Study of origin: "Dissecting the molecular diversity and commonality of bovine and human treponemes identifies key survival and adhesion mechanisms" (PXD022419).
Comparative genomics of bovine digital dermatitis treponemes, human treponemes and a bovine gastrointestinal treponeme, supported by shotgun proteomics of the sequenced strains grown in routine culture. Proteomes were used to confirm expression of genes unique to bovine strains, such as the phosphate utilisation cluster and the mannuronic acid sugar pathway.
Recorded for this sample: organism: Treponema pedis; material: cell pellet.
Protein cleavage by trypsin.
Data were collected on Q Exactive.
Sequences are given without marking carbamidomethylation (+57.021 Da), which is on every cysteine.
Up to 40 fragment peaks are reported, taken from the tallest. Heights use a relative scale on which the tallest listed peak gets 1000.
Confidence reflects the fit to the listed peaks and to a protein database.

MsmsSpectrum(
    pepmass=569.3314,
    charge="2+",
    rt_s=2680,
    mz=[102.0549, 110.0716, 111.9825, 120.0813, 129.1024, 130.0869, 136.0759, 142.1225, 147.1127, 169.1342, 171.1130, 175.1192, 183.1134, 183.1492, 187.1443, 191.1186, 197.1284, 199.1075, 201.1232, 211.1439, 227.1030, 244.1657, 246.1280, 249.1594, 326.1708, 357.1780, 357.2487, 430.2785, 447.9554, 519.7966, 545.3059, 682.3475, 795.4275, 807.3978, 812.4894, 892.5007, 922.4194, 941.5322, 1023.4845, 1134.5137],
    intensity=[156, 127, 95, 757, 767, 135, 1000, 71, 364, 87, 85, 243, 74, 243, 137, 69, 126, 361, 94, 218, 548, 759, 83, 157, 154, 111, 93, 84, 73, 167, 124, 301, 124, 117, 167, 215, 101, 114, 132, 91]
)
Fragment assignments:
  147.1127 y1
  244.1657 y2
  357.2487 y3
  812.4894 y7
  941.5322 y8
  519.7966 y9++
  197.1284 b2
  326.1708 b3
  129.1024 y1-H2O
  130.0869 y1-NH3
  169.1342 a2
  357.1780 internal-ELN
  102.0549 E immonium
Proposed peptides:
* VPEVELNIPK (99%)
Mods: none | Formula: C52H88N12O16 | Monoisotopic mass: 1136.6441 Da | Mass error: +3.6 ppm | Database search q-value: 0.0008 | Measured neutral mass: 1136.648 Da